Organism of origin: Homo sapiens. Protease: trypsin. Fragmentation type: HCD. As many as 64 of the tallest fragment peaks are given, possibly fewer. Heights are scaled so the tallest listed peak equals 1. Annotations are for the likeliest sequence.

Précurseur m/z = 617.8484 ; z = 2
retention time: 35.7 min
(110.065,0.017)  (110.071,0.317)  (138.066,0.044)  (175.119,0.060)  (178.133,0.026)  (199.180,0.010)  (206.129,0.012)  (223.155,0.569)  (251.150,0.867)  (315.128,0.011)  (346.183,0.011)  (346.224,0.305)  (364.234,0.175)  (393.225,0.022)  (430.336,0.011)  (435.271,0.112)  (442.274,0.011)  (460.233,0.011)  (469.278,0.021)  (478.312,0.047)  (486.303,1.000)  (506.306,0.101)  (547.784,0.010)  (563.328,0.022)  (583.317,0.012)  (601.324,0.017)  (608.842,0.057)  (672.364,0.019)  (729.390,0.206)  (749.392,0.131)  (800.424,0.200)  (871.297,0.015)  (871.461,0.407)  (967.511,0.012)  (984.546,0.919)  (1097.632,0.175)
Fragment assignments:
- 110.07: immonium H
- 175.12: y1
- 223.16: a2
- 251.15: b2
- 315.13: int(AGAD)
- 346.22: b3-H2O
- 364.23: b3
- 435.27: b4
- 469.28: y4-NH3
- 478.31: a5
- 486.30: y4
- 506.31: b5
- 563.33: b6
- 583.32: y5-H2O
- 601.32: y5
- 608.84: p-H2O^2+
- 672.36: y6
- 729.39: y7
- 749.39: b8
- 800.42: y8
- 871.46: y9
- 967.51: y10-NH3
- 984.55: y10
- 1097.63: y11
Interpretation: HLLAAGADPTLR
Estimated confidence: 0.99
Elemental formula: C54H91N17O16
Theoretical neutral mass: 1233.6830 Da
Share of listed intensity explained: 97%
Protein match: NF-kappa-B inhibitor delta (NFKBID, Q8NI38)
Position in protein: 266-277
Species: Homo sapiens